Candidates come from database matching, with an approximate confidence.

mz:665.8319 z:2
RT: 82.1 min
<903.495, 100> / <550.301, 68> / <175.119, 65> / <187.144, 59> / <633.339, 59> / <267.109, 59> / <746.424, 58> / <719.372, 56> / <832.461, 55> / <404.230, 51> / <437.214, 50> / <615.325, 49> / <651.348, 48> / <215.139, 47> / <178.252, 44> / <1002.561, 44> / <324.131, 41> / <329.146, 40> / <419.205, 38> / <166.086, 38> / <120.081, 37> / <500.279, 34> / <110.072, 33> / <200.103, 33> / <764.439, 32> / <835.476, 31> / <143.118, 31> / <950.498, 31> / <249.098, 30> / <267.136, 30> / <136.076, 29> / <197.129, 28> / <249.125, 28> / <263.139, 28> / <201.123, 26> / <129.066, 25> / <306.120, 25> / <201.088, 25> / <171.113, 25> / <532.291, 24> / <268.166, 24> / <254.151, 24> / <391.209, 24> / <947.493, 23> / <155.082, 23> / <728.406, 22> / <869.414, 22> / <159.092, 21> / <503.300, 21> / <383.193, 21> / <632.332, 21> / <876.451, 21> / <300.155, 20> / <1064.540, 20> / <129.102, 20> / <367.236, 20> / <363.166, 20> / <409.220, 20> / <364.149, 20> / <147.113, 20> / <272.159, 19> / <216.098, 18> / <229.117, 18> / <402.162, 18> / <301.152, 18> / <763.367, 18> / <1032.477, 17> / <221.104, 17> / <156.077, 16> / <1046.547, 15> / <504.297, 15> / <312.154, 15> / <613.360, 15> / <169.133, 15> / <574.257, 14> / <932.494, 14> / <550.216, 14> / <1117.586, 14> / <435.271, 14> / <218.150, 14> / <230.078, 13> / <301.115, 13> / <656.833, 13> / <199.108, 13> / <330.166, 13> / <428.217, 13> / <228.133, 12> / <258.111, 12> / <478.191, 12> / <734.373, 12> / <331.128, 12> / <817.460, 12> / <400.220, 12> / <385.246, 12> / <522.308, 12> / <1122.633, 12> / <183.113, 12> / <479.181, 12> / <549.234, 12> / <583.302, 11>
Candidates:
  EHGLITIADNTF: 90%
Chemical formula: C59H91N15O20
Theoretical neutral mass: 1329.6565 Da
Mass error: -5.4 ppm
Matched intensity: 41%
Bonds covered: 10 of 11
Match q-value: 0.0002
Measured neutral mass: 1329.649 Da
Order not fixed by the main ion series: E1-H2
Interpreted peaks: {"110.07": "Imm-H", "120.08": "Imm-F", "166.09": "y1", "249.10": "b2-H2O", "249.13": "y2-H2O", "267.11": "b2", "267.14": "y2", "300.16": "internal IAD", "301.12": "internal ADN", "306.12": "b3-H2O", "324.13": "b3", "331.13": "internal DNT", "363.17": "y3-H2O", "364.15": "y3-NH3", "385.25": "internal GLIT", "402.16": "internal ADNT", "409.22": "a4", "419.21": "b4-H2O", "437.21": "b4", "478.19": "y4-H2O", "479.18": "y4-NH3", "522.31": "a5", "532.29": "b5-H2O", "549.23": "y5-H2O", "550.22": "y5-NH3", "550.30": "b5", "583.30": "b11(2+)", "633.34": "b6-H2O", "651.35": "b6", "656.83": "prec-H2O(2+)", "746.42": "b7-H2O", "763.37": "y7-H2O", "764.44": "b7", "817.46": "b8-H2O", "835.48": "b8", "876.45": "y8-H2O", "932.49": "b9-H2O", "950.50": "b9", "1046.55": "b10-H2O", "1064.54": "b10"}

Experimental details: Sampled organism(s): Moorella thermoacetica ATCC 39073. The sample: strain: ATCC 39073. Proteolysis: trypsin. Instrument: Orbitrap Fusion Lumos, HCD.